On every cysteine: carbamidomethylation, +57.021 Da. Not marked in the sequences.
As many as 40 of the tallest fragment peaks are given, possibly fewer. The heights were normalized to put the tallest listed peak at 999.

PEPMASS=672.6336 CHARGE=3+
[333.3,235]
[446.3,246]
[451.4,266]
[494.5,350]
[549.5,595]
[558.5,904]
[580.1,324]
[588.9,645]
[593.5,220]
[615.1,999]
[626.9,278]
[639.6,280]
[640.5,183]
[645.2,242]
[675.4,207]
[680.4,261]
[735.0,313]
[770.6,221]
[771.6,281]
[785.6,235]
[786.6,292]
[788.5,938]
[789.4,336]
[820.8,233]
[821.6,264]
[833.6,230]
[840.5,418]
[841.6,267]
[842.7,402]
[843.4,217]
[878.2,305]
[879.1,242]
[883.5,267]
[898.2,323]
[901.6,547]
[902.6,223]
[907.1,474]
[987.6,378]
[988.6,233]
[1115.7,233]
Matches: {"TCNPSDILQM[Oxidation]CSFLEGK": "99%"}
Molecular formula: C83H134N22O30S3
Share of listed intensity explained: 74%
Bonds covered: 12 of 16
Order taken from the database: T1-C2, P4-D6, G16-K17
Ion assignments:
  615.1 y10++
  788.5 b7
  558.5 y9++
  588.9 b10++
  901.6 b8
  907.1 b15++
  840.5 y7
  842.7 b14++
  987.6 y8
  494.5 y8++
  789.4 b7 isotope
  580.1 b10-H2O++
  898.2 b15-H2O++
  878.2 y15++
  883.5 b8-H2O
  841.6 y7 isotope
  451.4 b8++
  680.4 y6
  446.3 y4
  333.3 y3
  820.8 y14++
  988.6 y8 isotope
  1115.7 y9
  833.6 b14-H2O++
  902.6 b8 isotope
  593.5 y5
  675.4 b6

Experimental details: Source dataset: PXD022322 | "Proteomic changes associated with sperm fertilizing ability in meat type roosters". The biological source of the sample is Gallus gallus. Recorded for this sample: material: spermatozoa. Proteolytic enzyme: trypsin. Measured on LTQ Orbitrap Velos. Expect fragment mass errors of up to 0.5 m/z.